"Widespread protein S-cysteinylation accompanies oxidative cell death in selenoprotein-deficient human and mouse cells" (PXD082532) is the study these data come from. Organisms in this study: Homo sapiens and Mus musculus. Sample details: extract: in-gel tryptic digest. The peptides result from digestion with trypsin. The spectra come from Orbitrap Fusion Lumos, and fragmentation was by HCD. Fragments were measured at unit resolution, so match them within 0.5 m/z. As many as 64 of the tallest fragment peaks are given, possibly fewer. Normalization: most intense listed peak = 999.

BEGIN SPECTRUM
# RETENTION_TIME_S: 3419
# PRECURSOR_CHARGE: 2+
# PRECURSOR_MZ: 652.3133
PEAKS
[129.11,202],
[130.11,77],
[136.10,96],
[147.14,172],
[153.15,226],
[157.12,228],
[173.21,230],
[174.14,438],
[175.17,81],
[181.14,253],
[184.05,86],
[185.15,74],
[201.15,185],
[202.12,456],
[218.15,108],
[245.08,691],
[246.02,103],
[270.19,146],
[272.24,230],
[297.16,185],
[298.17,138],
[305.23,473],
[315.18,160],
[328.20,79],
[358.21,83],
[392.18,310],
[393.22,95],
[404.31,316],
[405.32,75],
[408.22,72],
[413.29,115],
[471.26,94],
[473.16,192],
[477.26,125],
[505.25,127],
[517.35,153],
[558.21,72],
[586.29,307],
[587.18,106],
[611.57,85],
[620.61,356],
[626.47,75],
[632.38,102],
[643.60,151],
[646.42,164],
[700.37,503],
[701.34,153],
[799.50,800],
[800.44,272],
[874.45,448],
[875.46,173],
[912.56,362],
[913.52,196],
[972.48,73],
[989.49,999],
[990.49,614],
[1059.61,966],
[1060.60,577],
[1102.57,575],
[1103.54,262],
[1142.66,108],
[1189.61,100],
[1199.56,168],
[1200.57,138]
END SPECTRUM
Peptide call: NSLDC[Nethylmaleimide]EIVSAK (almost certain, 99%)
Modifications: N-ethylmaleimide on C5
Chemical formula: C54H90N14O21S
Share of listed intensity explained: 42%
Residues whose order the peaks leave open: none
Matched peaks: 147.14 is y1 +K, 218.15 is y2 +A, 305.23 is y3 +S, 404.31 is y4 +V, 517.35 is y5 +I, 646.42 is y6 +E, 874.45 is y7 +C[Nethylmaleimide], 989.49 is y8 +D, 1102.57 is y9 +L, 1189.61 is y10 +S, 202.12 is b2 +NS, 315.18 is b3 +L, 129.11 is y1-H2O, 201.15 is y2-NH3, 972.48 is y8-NH3, 184.05 is b2-H2O, 297.16 is b3-H2O, 413.29 is b4-NH3, 174.14 is a2, 643.60 is precursor-H2O++, 405.32 is y4 13C, 875.46 is y7 13C, 990.49 is y8 13C, 1103.54 is y9 13C